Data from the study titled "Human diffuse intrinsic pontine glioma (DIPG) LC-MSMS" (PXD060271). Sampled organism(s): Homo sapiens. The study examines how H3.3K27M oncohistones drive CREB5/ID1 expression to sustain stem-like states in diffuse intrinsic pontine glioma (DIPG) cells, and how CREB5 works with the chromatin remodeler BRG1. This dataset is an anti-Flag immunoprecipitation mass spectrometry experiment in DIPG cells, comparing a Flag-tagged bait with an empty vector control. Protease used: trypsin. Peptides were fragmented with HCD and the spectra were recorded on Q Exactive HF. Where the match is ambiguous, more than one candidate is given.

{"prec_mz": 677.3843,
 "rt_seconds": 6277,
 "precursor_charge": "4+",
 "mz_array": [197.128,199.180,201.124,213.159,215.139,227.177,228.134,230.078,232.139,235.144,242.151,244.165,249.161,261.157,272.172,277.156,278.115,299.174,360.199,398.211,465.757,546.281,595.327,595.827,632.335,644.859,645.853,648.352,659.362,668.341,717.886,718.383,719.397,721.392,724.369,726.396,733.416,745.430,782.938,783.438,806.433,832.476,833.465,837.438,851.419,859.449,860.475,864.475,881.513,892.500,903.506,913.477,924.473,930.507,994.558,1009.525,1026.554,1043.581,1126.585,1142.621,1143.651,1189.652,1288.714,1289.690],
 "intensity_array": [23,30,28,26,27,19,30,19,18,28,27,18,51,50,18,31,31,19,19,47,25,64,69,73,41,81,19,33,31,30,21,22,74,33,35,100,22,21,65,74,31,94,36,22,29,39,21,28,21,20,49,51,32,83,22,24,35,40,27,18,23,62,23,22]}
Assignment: YNLQLINALVLYVGTQAIAHIHNK
Reliability: 99%
PTMs: none
Molecular formula: C125H200N34O33
Mass error: +2.4 ppm
Bond coverage: 15 of 23
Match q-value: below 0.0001
Protein match: CCR4-NOT transcription complex subunit 1 (CNOT1, A5YKK6)
Location: 2210-2233
Observed mass: 2705.508 Da
Residues the ladder does not order: Y1-N2, L3-L5, N7-A8, G14-Q16, H20-I21, N23-K24
Labelled peaks: 199.18 is int LI-CO | 213.16 is int LV | 227.18 is int LI | 228.13 is int NL | 242.15 is int LQ | 249.16 is int LY-CO | 261.16 is y2 | 277.16 is int LY | 278.12 is b2 | 299.17 is int INA | 360.20 is y6²⁺ | 398.21 is y3 | 595.33 is y11²⁺ | 595.83 is y11²⁺+i | 632.34 is b5 | 644.86 is y12²⁺ | 648.35 is y5 | 717.89 is y13-NH3²⁺ | 718.38 is y13-NH3²⁺+i | 719.40 is y6 | 726.40 is y13²⁺ | 745.43 is b6 | 782.94 is y14²⁺ | 783.44 is y14²⁺+i | 832.48 is y7 | 903.51 is y8 | 913.48 is b8-NH3 | 930.51 is b8 | 1026.55 is b9-NH3 | 1043.58 is b9 | 1189.65 is y11 | 1288.71 is y12